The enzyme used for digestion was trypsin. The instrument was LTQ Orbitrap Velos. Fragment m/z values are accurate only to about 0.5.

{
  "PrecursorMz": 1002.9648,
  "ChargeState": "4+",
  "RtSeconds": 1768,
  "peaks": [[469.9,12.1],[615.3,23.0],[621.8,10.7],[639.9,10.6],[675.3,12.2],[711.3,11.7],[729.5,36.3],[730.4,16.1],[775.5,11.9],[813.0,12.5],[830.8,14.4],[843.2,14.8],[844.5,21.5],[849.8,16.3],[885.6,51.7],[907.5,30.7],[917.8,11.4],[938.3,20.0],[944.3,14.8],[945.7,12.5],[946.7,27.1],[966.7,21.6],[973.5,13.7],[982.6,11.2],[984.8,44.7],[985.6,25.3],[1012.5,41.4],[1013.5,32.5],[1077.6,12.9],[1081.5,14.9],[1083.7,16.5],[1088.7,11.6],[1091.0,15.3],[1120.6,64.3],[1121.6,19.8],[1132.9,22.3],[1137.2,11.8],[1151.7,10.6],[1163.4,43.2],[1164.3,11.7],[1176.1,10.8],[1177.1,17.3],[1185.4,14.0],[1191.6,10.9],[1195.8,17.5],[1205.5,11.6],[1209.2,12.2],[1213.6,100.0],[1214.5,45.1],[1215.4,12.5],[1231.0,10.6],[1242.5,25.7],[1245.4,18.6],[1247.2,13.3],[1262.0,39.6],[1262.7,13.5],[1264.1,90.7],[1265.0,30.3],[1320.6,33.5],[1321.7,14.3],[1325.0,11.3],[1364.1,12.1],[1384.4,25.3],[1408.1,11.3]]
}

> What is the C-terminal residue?
Arginine, symbol R.

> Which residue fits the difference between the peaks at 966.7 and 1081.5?
A difference of 114.8 is observed; it matches aspartate (D), residue mass 115.0.

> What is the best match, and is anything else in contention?
IISAHGC(cam)KVDNSSLTGESEPQTRSPDC(cam)THDNPLETR, 0.99

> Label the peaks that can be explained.
ion	m/z
y5	615.3
y6	729.5
y6 isotope	730.4
y7	844.5
b17++	885.6
b9	966.7
b19-H2O++	984.8
y17++	1012.5
b10	1081.5
y19++	1120.6
y31+++	1163.4
y20++	1185.4
b11	1195.8
y32+++	1209.2
y21++	1213.6
y10	1242.5
y34+++	1262.0
y22++	1264.1
y23++	1320.6
b26++	1384.4
y25++	1408.1